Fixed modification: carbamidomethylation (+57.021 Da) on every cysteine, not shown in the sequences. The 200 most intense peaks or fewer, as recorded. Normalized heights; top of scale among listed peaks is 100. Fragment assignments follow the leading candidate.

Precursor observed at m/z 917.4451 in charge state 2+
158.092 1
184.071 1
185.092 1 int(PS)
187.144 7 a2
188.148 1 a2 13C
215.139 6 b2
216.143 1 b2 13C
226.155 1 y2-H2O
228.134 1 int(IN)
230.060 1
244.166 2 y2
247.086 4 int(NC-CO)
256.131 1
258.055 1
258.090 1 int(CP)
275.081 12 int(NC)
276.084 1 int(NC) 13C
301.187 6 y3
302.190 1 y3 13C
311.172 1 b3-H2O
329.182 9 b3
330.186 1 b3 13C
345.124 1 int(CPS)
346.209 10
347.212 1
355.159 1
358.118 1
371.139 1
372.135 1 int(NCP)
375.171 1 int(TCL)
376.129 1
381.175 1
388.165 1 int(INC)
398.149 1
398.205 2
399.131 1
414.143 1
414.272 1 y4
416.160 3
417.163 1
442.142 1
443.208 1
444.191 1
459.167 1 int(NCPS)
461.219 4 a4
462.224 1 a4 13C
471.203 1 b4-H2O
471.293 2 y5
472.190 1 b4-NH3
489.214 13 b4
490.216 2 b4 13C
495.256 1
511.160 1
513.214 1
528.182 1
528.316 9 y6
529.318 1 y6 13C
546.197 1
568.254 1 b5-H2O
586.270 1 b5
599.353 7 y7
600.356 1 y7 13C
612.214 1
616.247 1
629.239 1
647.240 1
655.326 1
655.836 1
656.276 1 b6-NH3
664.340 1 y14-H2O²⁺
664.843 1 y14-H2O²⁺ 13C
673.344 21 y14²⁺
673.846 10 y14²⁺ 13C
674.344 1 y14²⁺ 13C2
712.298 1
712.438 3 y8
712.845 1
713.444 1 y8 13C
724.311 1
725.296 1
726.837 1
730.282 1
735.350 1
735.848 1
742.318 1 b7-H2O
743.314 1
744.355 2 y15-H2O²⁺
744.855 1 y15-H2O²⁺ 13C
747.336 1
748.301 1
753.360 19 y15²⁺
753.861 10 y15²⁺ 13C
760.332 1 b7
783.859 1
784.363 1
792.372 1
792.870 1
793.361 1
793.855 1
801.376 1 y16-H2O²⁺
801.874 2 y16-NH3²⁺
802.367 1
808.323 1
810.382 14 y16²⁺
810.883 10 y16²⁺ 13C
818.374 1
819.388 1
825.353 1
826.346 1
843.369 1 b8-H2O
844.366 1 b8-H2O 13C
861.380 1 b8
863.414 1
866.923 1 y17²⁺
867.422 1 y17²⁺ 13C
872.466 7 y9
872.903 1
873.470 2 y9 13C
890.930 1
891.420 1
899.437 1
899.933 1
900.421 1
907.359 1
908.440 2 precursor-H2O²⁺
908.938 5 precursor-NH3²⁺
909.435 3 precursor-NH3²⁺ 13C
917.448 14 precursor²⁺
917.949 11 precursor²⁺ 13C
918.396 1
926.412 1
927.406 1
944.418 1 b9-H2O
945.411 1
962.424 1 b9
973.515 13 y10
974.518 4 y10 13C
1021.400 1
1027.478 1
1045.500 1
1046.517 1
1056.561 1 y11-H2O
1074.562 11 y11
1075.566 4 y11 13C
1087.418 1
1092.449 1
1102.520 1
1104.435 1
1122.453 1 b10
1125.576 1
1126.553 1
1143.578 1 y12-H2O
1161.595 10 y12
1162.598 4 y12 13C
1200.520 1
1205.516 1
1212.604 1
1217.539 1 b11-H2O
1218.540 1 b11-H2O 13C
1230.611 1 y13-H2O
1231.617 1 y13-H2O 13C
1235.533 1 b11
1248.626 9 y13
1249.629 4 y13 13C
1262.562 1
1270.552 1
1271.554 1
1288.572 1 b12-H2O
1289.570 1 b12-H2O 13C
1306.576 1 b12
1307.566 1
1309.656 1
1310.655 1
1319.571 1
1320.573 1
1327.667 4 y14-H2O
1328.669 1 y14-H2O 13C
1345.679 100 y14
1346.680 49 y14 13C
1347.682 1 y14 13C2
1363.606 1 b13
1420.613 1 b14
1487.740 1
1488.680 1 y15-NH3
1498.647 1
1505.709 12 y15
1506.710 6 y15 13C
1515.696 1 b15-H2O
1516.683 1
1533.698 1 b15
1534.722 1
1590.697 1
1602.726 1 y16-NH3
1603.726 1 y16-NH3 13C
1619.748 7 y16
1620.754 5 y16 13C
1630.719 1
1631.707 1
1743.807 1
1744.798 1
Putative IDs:
- TINCPSSTTCLAGGLGPK, confident, 99%
Precursor error: -0.2 ppm
Matched intensity: 89%
Protein: Ycf48-like protein (hcf1361, A0A0D8FWB3)
Position in protein: 282-299
Precursor neutral mass: 1832.876 Da
Order not fixed by the main ion series: P17-K18

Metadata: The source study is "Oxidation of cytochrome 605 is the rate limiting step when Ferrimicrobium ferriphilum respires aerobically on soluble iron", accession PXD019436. The sample comes from Ferrimicrobium acidiphilum DSM 19497. Experimental condition: strain: DSM 19497; material: cells. Digestion enzyme: trypsin. Instrument: Orbitrap Fusion; fragmentation: HCD.